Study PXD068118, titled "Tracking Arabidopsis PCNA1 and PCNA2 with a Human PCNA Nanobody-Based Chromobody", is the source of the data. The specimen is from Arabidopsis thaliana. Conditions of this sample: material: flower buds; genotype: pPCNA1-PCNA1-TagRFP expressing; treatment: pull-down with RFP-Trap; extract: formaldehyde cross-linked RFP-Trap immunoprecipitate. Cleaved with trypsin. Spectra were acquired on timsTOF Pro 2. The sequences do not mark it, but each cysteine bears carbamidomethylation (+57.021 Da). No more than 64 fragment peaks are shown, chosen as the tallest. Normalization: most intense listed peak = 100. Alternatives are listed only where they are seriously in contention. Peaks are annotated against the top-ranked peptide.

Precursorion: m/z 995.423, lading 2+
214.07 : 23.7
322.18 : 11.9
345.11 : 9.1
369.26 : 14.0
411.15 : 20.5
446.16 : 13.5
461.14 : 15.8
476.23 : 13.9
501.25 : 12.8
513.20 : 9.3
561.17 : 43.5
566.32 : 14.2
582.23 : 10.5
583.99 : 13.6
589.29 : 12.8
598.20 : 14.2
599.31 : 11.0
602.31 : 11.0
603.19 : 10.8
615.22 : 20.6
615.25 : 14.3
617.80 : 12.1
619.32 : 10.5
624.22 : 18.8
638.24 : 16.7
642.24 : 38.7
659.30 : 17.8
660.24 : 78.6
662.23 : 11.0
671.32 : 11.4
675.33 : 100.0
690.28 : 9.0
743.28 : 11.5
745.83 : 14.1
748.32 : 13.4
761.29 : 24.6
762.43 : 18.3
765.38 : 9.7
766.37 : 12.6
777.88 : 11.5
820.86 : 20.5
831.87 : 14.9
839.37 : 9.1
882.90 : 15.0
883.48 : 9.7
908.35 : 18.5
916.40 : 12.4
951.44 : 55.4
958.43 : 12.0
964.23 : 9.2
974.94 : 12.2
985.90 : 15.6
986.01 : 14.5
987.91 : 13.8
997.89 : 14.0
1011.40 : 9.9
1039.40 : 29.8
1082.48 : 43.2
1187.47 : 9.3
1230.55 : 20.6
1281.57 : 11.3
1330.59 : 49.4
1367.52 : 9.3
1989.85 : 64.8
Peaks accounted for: 675.33 (y6), 951.44 (y8), 1082.48 (y9), 1330.59 (y11), 345.11 (b4), 561.17 (b6), 660.24 (b7), 761.29 (b8), 908.35 (b9), 1039.40 (b10), 642.24 (b7-H2O), 743.28 (b8-H2O), 1011.40 (a10)
Likeliest peptide: DDGGDTVTFMFESPTQDK
ID confidence: 90%
Modifications: none | Monoisotopic mass: 1988.8310 Da | Bond coverage: 7 of 17 | Protein match: Proliferating cellular nuclear antigen 1 (PCNA, Q9M7Q7) | Species: Arabidopsis thaliana | Observed mass: 1988.831 Da | Peptide ends: one end was not made by the enzyme | Stretches of unproven order: D1-G4, D5-T6, F11-E12, S13-K18